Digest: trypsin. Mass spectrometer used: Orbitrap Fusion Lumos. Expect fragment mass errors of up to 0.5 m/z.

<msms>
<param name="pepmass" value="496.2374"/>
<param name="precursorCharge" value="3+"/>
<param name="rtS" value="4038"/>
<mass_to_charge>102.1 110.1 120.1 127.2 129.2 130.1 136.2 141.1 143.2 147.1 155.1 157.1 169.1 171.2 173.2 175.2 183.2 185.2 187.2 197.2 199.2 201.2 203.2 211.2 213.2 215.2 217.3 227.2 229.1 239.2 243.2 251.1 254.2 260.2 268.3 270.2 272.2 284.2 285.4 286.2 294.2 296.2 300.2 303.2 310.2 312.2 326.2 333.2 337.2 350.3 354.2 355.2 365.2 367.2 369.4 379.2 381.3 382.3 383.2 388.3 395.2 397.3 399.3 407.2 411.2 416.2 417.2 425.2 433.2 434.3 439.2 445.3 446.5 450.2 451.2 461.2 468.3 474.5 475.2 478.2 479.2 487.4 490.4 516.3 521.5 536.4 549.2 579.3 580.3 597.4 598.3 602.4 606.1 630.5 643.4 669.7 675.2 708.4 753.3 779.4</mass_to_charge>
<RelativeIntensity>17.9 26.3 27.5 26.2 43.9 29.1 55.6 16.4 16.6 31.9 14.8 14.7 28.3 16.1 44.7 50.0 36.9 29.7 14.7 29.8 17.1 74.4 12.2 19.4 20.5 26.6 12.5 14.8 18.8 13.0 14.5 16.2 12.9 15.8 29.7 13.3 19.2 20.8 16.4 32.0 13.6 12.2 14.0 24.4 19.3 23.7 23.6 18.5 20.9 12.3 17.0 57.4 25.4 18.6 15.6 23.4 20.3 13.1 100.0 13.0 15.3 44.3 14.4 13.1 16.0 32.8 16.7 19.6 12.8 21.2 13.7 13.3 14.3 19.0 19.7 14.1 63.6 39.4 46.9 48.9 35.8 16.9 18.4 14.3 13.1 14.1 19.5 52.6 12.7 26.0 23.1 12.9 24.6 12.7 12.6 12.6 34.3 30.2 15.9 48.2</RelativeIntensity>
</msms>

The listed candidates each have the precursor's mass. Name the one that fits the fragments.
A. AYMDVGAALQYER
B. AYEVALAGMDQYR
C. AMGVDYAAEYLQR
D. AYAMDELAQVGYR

Answer: C

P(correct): 0.99
Assigned peaks: 136.2 (Imm-Y), 579.3 (y4), 175.2 (y1), 779.4 (y6 or b8), 416.2 (y3), 708.4 (y5 or b7), 303.2 (y2), 260.2 (b3), 399.3 (y3-NH3), 536.4 (b10^2), 580.3 (y4 isotope), 203.2 (b2)